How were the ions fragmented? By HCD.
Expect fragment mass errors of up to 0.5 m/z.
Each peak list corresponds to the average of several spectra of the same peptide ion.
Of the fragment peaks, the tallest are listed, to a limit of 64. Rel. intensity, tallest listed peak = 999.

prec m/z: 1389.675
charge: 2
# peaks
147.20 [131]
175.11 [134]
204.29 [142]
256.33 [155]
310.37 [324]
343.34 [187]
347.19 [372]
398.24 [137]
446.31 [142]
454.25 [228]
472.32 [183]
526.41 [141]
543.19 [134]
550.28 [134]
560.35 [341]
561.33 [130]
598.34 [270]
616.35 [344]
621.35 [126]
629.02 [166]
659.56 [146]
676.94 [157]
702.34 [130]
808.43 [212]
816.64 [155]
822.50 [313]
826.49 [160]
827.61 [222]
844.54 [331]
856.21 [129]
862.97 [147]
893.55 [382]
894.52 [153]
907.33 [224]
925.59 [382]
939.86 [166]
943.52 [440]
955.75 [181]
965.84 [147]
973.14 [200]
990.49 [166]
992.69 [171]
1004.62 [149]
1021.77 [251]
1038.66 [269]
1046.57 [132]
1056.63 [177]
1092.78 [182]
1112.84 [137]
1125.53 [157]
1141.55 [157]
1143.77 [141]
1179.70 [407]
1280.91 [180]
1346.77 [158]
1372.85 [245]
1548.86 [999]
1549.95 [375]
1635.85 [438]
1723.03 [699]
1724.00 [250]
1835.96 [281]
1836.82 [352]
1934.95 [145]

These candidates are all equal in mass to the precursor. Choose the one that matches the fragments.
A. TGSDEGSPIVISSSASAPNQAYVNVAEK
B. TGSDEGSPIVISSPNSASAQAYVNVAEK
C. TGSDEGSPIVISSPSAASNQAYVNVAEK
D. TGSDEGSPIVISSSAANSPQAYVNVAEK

The peptide is TGSDEGSPIVISSPNSASAQAYVNVAEK (B). Totals of matched b and y ions: 17 for A, 19 for B, 17 for C and 17 for D.

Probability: 0.99
Annotated peaks:
| m/z | ion |
|---|---|
| 147.20 | y_1+ |
| 347.19 | y_3+ |
| 446.31 | y_4+ |
| 560.35 | y_5+ |
| 659.56 | y_6+ |
| 822.50 | y_7+ |
| 893.55 | y_8+ |
| 1021.77 | y_9+ |
| 1092.78 | y_10+ |
| 1179.70 | y_11+ |
| 1548.86 | y_15+ |
| 1635.85 | y_16+ |
| 1723.03 | y_17+ |
| 1835.96 | y_18+ |
| 1934.95 | y_19+ |
| 844.54 | b_9+ |
| 943.52 | b_10+ |
| 1056.63 | b_11+ |
| 1143.77 | b_12+ |
| 1004.62 | y_9-NH3+ |
| 343.34 | b_4-H2O+ |
| 472.32 | b_5-H2O+ |
| 616.35 | b_7-H2O+ |
| 826.49 | b_9-H2O+ |
| 925.59 | b_10-H2O+ |
| 1038.66 | b_11-H2O+ |
| 1125.53 | b_12-H2O+ |
| 561.33 | y_5+ isotope |
| 894.52 | y_8+ isotope |
| 1549.95 | y_15+ isotope |
| 1724.00 | y_17+ isotope |
| 1836.82 | y_18+ isotope |